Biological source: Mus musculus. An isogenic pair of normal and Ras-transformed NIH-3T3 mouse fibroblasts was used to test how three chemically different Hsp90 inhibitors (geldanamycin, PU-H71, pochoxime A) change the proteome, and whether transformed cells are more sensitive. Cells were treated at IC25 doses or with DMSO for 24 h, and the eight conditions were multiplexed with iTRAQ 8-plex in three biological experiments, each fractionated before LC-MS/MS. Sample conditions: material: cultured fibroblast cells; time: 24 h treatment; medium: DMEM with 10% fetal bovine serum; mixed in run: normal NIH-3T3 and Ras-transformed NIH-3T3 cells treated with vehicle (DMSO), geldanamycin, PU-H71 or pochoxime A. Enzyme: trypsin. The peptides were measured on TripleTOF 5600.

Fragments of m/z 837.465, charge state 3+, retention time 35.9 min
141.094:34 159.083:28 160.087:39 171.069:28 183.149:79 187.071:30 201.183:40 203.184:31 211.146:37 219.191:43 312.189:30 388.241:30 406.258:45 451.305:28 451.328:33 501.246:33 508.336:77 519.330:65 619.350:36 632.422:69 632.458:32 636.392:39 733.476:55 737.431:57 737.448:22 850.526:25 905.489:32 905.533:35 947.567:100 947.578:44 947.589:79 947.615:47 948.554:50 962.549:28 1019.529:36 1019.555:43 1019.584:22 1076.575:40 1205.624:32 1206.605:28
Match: (itraq8)-TLLTGDGGGESTGLPLTQGK(itraq8) (very strong, 99%)
Cleavages seen: 13 of 19; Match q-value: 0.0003; Protein match: Myosin phosphatase Rho-interacting protein (Mprip, P97434); Protein positions: 877-896; Measured neutral mass: 2509.373 Da
Marked peaks: 508.336 y2+ | 636.392 y3+ | 737.448 y4+ | 850.526 y5+ | 947.578 y6+ | 406.258 b1+ | 632.422 b3+ | 733.476 b4+ | 905.533 b6+ | 962.549 b7+ | 1019.555 b8+ | 1076.575 b9+ | 1205.624 b10+ | 312.189 PLT internal